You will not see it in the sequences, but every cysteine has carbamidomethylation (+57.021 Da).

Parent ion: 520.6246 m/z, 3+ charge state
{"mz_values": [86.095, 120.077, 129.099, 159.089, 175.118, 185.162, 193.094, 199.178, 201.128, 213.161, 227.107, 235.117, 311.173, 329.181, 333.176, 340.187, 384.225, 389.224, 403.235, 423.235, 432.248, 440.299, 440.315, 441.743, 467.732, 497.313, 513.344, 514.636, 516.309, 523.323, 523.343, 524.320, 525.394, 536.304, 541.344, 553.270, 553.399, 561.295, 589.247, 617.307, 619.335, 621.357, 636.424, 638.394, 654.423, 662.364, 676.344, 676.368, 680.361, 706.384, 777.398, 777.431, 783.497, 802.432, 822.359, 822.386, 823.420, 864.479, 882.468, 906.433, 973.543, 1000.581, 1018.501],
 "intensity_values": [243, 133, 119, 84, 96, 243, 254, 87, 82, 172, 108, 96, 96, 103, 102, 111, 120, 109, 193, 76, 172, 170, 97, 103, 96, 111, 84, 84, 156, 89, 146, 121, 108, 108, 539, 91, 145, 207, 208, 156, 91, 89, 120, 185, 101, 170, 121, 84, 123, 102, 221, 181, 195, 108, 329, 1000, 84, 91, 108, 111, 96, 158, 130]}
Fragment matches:
y1 +R 175.118
y3 +VE 403.235
y4 +L 516.309
y5 +C 676.344
y6 +T 777.398
y7 +E 906.433
b4 440.299
b6 +LT 654.423
b2-NH3++ 120.077
b6-H2O 636.424
L/I immonium 86.095
Ranking:
  RVLALTETCLVER: 98%
Modified residues: only the fixed ones
Molecular formula: C66H118N20O21S
Calculated mass: 1558.8501 Da
Cleavages seen: 7 of 12
Protein match: DnaJ homolog subfamily C member 13 (DNAJC13, O75165)
Organism: Homo sapiens
Order taken from the database: R1-A4, L5-T6, V11-E12

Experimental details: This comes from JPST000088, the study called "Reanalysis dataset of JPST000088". organism=Homo sapiens. Proteolysis was carried out with trypsin. Mass spectrometer used: TripleTOF 5600.